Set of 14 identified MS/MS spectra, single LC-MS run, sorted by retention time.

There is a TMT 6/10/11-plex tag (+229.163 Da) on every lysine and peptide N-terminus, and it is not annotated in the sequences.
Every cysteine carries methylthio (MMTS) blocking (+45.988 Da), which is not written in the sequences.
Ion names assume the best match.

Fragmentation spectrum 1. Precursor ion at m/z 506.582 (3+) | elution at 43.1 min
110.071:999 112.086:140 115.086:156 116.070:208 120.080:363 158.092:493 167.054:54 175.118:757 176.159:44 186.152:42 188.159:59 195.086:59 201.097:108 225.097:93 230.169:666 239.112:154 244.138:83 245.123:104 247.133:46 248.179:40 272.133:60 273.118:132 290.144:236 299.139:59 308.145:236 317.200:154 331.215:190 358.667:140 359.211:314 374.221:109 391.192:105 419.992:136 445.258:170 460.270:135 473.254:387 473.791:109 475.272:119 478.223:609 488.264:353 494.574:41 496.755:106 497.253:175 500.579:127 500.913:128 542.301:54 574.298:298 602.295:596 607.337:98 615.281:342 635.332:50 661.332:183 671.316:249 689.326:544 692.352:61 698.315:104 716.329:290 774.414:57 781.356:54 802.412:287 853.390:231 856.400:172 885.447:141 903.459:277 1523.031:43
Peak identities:
175.118: y1
290.144: y2
391.192: y3
478.223: y4
615.281: y5
308.145: y5++
716.329: y6
358.667: y6++
359.211: b1
473.254: b2
602.295: b3
689.326: b4
802.412: b5
903.459: b6
158.092: y1-NH3
272.133: y2-H2O
273.118: y2-NH3
299.139: y5-H2O++
698.315: y6-H2O
671.316: b4-H2O
885.447: b6-H2O
331.215: a1
445.258: a2
574.298: a3
661.332: a4
774.414: a5
500.579: precursor-H2O+++
225.097: internal HS
239.112: internal TH
110.071: imm. H
112.086: imm. R-NH3
230.169: whole tag
500.913: precursor-H2O+++ 13C
Leading candidate: ENESLTHSTDR (confidence 0.99)

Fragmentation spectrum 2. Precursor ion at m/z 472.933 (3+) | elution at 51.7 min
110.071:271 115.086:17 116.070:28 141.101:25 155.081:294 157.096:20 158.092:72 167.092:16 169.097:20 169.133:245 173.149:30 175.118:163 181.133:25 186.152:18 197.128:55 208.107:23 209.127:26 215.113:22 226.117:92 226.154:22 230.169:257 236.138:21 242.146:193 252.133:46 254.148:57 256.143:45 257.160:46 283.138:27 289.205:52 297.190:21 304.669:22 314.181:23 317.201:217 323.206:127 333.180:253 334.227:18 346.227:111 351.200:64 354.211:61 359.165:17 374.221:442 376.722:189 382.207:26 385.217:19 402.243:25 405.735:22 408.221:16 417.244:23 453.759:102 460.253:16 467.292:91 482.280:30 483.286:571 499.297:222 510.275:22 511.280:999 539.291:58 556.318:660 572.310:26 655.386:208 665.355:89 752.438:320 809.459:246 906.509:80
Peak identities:
175.118: y1
402.243: y4
499.297: y5
556.318: y6
655.386: y7
752.438: y8
376.722: y8++
809.459: y9
906.509: y10
453.759: y10++
317.201: b1
374.221: b2
511.280: b3
256.143: b3++
304.669: b4++
665.355: b5
333.180: b5++
572.310: b11++
158.092: y1-NH3
257.160: y2-NH3
314.181: y3-NH3
385.217: y4-NH3
539.291: y6-NH3
289.205: a1
346.227: a2
483.286: a3
141.101: internal PA-CO
155.081: internal PG
157.096: internal VG
169.097: internal PA
169.133: internal PV-CO
197.128: internal PV
226.117: internal GPA
252.133: internal PGP
254.148: internal GPV
283.138: internal GPAG
351.200: internal PGPV
408.221: internal PGPVG
110.071: imm. H
230.169: whole tag
Leading candidate: SGHPGPVGPAGVR (confidence 0.99)

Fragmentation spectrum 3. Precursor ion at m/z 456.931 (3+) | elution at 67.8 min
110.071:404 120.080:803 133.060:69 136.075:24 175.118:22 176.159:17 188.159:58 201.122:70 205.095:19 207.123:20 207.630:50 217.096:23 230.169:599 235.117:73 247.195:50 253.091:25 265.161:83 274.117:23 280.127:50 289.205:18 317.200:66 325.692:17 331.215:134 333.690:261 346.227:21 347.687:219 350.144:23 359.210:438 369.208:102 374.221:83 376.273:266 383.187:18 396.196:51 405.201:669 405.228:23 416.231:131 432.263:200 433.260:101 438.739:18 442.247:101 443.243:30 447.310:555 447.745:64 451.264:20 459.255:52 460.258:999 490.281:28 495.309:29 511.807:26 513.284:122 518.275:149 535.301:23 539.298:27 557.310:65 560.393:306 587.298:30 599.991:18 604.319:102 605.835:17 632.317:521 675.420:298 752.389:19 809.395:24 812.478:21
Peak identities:
376.273: y1
447.310: y2
560.393: y3
675.420: y4
812.478: y5
359.210: b1
460.258: b2
557.310: b3
347.687: b4++
809.395: b5
405.201: b5++
442.247: b2-H2O
539.298: b3-H2O
396.196: b5-H2O++
331.215: a1
432.263: a2
207.123: internal PH-CO
235.117: internal PH
253.091: internal HD
350.144: internal PHD
110.071: imm. H
230.169: whole tag
Leading candidate: ETPHDIAK (confidence 0.99)

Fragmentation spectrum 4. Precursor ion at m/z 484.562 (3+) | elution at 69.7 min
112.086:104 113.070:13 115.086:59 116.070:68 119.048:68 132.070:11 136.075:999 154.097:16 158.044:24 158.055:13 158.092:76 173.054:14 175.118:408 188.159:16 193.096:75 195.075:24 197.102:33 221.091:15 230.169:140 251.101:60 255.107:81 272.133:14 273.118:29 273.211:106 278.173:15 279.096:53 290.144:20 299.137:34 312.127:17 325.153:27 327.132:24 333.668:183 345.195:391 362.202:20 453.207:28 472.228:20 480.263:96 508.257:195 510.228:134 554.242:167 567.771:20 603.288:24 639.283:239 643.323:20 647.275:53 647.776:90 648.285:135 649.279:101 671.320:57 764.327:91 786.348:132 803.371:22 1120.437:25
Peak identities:
175.118: y1
290.144: y2
453.207: y3
510.228: y4
333.668: y5++
554.242: y8++
345.195: b1
508.257: b2
671.320: b3
786.348: b4
639.283: b8++
158.092: y1-NH3
272.133: y2-H2O
273.118: y2-NH3
325.153: y5-NH3++
764.327: y6-NH3
480.263: a2
643.323: a3
193.096: internal GY-CO
221.091: internal GY
251.101: internal YD-CO
279.096: internal YD
299.137: internal YY-CO
327.132: internal YY
112.086: imm. R-NH3
136.075: imm. Y
230.169: whole tag
Leading candidate: DYYDRGYDR (confidence 0.99)

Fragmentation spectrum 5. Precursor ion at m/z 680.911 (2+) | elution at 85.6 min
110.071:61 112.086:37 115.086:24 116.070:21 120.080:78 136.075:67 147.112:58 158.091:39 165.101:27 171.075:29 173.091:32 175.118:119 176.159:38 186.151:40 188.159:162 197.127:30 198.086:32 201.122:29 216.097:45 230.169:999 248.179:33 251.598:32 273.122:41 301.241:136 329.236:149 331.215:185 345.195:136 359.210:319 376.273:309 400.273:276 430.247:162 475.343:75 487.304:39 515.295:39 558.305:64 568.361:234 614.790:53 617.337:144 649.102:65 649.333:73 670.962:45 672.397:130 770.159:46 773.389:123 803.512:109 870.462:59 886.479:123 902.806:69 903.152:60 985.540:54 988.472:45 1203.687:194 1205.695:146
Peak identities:
376.273: y1
475.343: y2
803.512: y5
359.210: b1
430.247: b2
558.305: b3
773.389: b5
886.479: b6
985.540: b7
331.215: a1
672.397: precursor-NH3++
230.169: whole tag
Leading candidate: EAQSQLVK (confidence 0.99)

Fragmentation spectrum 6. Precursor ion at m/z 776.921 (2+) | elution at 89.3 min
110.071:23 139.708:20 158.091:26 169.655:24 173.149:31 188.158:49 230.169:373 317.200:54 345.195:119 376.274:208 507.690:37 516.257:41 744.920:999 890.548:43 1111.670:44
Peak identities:
376.274: y1
890.548: y6
345.195: b1
516.257: b4
317.200: a1
744.920: precursor-CH4SO++
230.169: whole tag
Leading candidate: DGGGM[Oxidation]NSITVK (confidence 0.90)

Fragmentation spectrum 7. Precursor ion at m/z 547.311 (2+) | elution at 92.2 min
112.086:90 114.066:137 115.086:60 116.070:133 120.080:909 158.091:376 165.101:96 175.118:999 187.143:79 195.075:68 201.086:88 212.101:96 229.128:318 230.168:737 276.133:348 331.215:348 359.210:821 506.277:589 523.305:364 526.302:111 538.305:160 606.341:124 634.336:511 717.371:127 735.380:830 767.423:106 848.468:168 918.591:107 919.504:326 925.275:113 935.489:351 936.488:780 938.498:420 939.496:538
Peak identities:
175.118: y1
359.210: b1
506.277: b2
634.336: b3
735.380: b4
848.468: b5
919.504: b6
158.091: y1-NH3
229.128: y2-NH3
717.371: b4-H2O
331.215: a1
606.341: a3
538.305: precursor-H2O++
276.133: internal FQ
112.086: imm. R-NH3
120.080: imm. F
230.168: whole tag
Leading candidate: EFQTIAR (confidence 0.99)

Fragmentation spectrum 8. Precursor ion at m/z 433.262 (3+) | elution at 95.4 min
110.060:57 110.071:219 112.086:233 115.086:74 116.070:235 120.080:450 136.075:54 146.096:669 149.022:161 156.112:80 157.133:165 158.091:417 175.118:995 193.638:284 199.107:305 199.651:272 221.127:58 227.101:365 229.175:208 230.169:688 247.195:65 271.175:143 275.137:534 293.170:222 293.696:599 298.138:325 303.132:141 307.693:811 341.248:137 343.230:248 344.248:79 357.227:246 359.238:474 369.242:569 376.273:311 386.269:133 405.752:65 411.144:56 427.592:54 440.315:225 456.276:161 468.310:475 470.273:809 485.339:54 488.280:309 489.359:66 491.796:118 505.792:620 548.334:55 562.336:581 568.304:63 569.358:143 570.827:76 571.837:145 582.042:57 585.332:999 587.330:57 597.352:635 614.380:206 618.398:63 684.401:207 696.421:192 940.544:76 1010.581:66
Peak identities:
175.118: y1
359.238: y3
488.280: y4
585.332: y5
293.170: y5++
684.401: y6
386.269: b1
193.638: b1++
485.339: b2
614.380: b3
307.693: b3++
357.227: b4++
405.752: b5++
470.273: b6++
1010.581: b7
505.792: b7++
562.336: b8++
158.091: y1-NH3
271.175: y2-NH3
568.304: y5-NH3
468.310: b2-NH3
597.352: b3-NH3
696.421: b4-NH3
199.107: internal PE-CO
227.101: internal PE
298.138: internal PEA
112.086: imm. R-NH3
230.169: whole tag
Leading candidate: RVEVPEALR (confidence 0.99)

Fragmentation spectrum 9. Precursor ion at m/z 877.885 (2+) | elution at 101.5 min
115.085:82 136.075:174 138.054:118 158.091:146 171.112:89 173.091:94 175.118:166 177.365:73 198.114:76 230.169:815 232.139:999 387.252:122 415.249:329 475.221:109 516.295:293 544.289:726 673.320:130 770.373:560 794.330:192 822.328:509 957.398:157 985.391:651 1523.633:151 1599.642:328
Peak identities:
175.118: y1
232.139: y2
475.221: y4
673.320: y6
770.373: y7
415.249: b2
544.289: b3
822.328: b5
985.391: b6
1523.633: b11
158.091: y1-NH3
387.252: a2
516.295: a3
794.330: a5
957.398: a6
136.075: imm. Y
230.169: whole tag
Leading candidate: GQECEYPPTQDGR (confidence 0.99)

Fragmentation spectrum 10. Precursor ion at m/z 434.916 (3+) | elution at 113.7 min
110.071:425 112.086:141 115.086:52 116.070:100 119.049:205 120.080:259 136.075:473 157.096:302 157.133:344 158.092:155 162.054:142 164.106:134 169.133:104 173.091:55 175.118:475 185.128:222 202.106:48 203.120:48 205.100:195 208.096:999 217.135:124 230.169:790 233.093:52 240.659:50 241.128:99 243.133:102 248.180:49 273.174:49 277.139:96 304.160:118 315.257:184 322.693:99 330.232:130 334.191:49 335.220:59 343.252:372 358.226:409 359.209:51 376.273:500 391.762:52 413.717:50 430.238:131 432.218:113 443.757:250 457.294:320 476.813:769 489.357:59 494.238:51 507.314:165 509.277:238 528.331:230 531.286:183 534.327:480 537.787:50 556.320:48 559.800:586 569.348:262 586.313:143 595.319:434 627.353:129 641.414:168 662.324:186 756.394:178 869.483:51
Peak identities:
175.118: y1
304.160: y2
432.218: y3
531.286: y4
662.324: y5
358.226: b1
457.294: b2
528.331: b3
641.414: b4
158.092: y1-NH3
330.232: a1
112.086: imm. R-NH3
230.169: whole tag
Leading candidate: QVALMVQER (confidence 0.99)

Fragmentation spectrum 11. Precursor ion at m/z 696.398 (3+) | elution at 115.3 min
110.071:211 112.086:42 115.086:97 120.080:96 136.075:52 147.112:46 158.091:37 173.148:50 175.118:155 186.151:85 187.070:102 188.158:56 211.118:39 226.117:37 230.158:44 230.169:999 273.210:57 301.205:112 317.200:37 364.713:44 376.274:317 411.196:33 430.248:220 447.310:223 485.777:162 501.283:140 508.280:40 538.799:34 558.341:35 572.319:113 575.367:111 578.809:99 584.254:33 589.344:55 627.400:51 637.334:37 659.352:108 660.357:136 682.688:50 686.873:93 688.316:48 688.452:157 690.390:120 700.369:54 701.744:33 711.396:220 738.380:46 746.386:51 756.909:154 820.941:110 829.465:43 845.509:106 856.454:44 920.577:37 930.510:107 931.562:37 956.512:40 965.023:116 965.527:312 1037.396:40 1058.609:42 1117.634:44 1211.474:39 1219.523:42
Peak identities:
376.274: y1
447.310: y2
575.367: y3
688.452: y4
931.562: y7
1117.634: y9
829.465: y14++
301.205: b1
430.248: b2
501.283: b3
572.319: b4
364.713: b5++
485.777: b7++
578.809: b9++
700.369: b12++
756.909: b13++
820.941: b14++
856.454: b15++
558.341: y3-NH3
711.396: b5-NH3
273.210: a1
690.390: precursor-H2O+++
187.070: internal EG
112.086: imm. R-NH3
230.169: whole tag
Leading candidate: AEAARIEGEGSVLQAK (confidence 0.99)

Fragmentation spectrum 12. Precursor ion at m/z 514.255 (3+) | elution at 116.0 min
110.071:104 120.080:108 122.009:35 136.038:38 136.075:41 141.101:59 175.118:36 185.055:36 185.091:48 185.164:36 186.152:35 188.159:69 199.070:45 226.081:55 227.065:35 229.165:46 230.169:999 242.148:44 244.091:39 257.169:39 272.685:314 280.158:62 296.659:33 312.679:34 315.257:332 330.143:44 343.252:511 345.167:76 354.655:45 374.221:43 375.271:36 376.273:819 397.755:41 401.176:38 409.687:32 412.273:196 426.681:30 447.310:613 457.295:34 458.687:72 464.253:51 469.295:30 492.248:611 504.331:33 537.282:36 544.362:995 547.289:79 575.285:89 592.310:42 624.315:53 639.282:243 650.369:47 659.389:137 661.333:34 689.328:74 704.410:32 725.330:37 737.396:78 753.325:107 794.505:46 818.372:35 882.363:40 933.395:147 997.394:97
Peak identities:
376.273: y1
447.310: y2
544.362: y3
272.685: y3++
659.389: y4
343.252: b1
492.248: b2
639.282: b3
753.325: b4
882.363: b5
997.394: b6
575.285: b3-CH4SO
689.328: b4-CH4SO
818.372: b5-CH4SO
933.395: b6-CH4SO
315.257: a1
464.253: a2
725.330: a4
226.081: internal NE-H2O
244.091: internal NE
230.169: whole tag
Leading candidate: ICM[Oxidation]NEDPAK (confidence 0.99)

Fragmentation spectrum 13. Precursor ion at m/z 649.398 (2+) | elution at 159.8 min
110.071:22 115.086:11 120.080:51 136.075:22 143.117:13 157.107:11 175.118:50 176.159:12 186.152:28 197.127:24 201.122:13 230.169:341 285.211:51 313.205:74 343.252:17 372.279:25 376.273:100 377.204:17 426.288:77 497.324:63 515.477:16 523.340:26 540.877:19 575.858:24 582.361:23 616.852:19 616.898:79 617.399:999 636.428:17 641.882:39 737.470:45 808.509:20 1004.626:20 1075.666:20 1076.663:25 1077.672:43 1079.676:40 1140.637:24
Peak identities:
376.273: y1
523.340: y2
636.428: y3
737.470: y4
808.509: y5
377.204: b1
426.288: b2-CH4SO
497.324: b3-CH4SO
617.399: precursor-CH4SO++
120.080: imm. F
230.169: whole tag
Leading candidate: M[Oxidation]LATLFK (confidence 0.90)

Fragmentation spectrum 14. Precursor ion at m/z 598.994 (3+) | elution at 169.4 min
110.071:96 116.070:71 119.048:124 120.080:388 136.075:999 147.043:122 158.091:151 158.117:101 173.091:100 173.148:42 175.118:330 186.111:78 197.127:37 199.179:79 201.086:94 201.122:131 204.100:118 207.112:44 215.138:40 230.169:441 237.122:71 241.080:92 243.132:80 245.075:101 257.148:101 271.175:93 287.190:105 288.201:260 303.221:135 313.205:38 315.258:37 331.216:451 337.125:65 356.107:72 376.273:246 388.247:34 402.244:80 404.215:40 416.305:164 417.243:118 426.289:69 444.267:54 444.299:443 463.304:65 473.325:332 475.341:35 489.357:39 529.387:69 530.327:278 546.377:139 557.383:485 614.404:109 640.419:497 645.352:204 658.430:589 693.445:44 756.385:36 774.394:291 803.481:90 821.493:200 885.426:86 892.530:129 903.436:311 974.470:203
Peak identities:
175.118: y1
288.201: y2
417.243: y3
530.327: y4
645.352: y5
774.394: y6
903.436: y7
974.470: y8
331.216: b1
444.299: b2
557.383: b3
658.430: b4
821.493: b5
892.530: b6
158.091: y1-NH3
271.175: y2-NH3
756.385: y6-H2O
885.426: y7-H2O
426.289: b2-H2O
640.419: b4-H2O
803.481: b5-H2O
303.221: a1
416.305: a2
529.387: a3
173.091: internal AE-CO
197.127: internal LT-H2O
201.086: internal AE
215.138: internal LT
243.132: internal LE
245.075: internal ED
136.075: imm. Y
230.169: whole tag
Leading candidate: TILTYAEEDLELR (confidence 0.99)

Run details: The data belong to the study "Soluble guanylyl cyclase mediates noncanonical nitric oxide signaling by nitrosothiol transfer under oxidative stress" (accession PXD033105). Species in the dataset: Mus musculus and Rattus norvegicus. The protein sample was treated with trypsin for digestion. MS instrument: Q Exactive HF.